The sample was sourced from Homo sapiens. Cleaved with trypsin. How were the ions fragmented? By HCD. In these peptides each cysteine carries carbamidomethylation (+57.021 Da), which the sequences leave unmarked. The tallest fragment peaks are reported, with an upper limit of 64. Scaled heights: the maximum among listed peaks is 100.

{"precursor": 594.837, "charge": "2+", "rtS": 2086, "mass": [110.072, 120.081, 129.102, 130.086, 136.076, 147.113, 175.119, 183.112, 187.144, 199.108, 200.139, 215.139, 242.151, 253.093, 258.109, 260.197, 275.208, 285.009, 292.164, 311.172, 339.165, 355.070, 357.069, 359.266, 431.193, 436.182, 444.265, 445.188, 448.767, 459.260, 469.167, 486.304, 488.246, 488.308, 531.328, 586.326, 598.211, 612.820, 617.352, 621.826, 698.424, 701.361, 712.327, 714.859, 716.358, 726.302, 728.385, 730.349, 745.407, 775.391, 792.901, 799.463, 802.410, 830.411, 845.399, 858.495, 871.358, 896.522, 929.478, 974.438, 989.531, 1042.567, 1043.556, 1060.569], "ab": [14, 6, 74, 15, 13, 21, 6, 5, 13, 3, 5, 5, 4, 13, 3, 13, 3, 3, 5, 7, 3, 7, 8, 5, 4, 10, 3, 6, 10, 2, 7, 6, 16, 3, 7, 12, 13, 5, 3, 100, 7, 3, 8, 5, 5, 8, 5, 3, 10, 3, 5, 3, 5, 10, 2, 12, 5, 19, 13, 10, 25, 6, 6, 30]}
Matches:
1) KAMLQEQ[Deamidated]VLK	99%
Modifications: deamidation on Q7
Share of listed intensity explained: 42%
Cleavages seen: 9 of 9
Protein match: Interferon-inducible GTPase 5 (IRGC, Q6NXR0)
Protein positions: 260-269
Organism: Homo sapiens
Observed mass: 1187.659 Da
What each peak is: y1 at 147.11; y2 at 260.20; y3 at 359.27; y4 at 488.31; y5 at 617.35; y6 at 745.41; y7 at 858.50; y8 at 989.53; y9 at 1060.57; b2 at 200.14; b4 at 444.27; b6 at 701.36; b7 at 830.41; b8 at 929.48; b9 at 1042.57; y1-H2O at 129.10; y1-NH3 at 130.09; y6-NH3 at 728.39; y9-NH3 at 1043.56; b2-NH3 at 183.11; a7 at 802.41; parent-NH3 2+ at 586.33